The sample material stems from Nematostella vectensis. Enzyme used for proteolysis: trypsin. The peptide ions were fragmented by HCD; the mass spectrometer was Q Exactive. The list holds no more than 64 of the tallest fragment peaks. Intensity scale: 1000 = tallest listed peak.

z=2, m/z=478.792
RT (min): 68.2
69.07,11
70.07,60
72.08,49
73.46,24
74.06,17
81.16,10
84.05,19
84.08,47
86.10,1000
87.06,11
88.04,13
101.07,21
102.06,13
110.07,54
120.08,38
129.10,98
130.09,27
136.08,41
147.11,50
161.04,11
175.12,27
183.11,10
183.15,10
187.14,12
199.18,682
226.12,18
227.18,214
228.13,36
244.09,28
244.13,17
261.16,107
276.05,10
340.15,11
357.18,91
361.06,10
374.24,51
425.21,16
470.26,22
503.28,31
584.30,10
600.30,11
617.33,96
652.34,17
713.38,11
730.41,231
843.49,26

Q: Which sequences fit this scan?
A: LIINELNK (99%)

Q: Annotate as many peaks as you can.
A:
imm(E-H2O)	84.05
imm(K-NH3)	84.08
imm(L/I)	86.10
imm(N)	87.06
imm(E)	102.06
y_1-H2O	129.10
y_1-NH3	130.09
y_1	147.11
a_2	199.18
b_2	227.18
IN internal	228.13
NE internal	244.09
y_2-NH3	244.13
y_2	261.16
INE internal	357.18
y_3	374.24
IINE internal	470.26
y_4	503.28
y_5-NH3	600.30
y_5	617.33
y_6-NH3	713.38
y_6	730.41
y_7	843.49

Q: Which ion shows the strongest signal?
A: Assignment for m/z 86.10: imm(L/I), i.e. the immonium ion of leucine or isoleucine.

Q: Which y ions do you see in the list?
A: y1, y2, y3, y4, y5, y6 and y7.

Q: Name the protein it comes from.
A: Bactericidal permeability-increasing protein (NEMVEDRAFT_v1g170435, A7SGM5), residues 433 to 440 (other genes whose proteins hold it: 1).